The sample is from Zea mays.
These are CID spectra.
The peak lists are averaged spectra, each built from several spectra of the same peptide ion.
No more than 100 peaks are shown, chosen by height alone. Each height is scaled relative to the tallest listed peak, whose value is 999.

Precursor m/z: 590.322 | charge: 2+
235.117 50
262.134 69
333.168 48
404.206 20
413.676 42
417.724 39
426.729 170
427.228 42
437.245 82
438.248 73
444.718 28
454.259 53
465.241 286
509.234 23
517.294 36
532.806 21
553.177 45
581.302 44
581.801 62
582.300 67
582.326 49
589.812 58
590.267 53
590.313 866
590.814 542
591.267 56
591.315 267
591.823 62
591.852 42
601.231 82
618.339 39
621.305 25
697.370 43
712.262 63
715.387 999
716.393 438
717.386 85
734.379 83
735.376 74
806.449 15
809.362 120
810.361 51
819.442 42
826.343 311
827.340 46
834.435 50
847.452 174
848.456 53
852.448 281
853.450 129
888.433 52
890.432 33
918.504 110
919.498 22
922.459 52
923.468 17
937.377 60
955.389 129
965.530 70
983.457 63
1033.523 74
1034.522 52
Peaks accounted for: y2 = 262.134; y3 = 333.168; y5 = 517.294; y6 = 618.339; y7 = 715.387; y8 = 852.448; y8++ = 426.729; y9 = 965.530; y10++ = 532.806; b4 = 465.241; b7 = 734.379; b8 = 847.452; b9 = 918.504; b10 = 1033.523; y7-H2O = 697.370; y8-H2O = 834.435; y8-H2O++ = 417.724; a4 = 437.245; precursor-H2O++ = 581.302; precursor-NH3++ = 581.801; precursor++ = 590.313; internal HP = 235.117; internal PTALA = 454.259; y8++ iso1 = 427.228; precursor-NH3++ iso1 = 582.300; precursor++ iso1 = 590.814; precursor++ iso2 = 591.315; precursor++ iso3 = 591.823; y7 iso1 = 716.393; y7 iso2 = 717.386; b7 iso1 = 735.376; b8 iso1 = 848.456; y8 iso1 = 853.450; b9 iso1 = 919.498; b10 iso1 = 1034.522
Candidate: DVIHPTALADK, 99%
Modified residues: none | Monoisotopic mass: 1178.6295 Da | Intensity explained: 77% | Backbone bonds with an ion: 10 of 10 | Order not fixed by the main ion series: none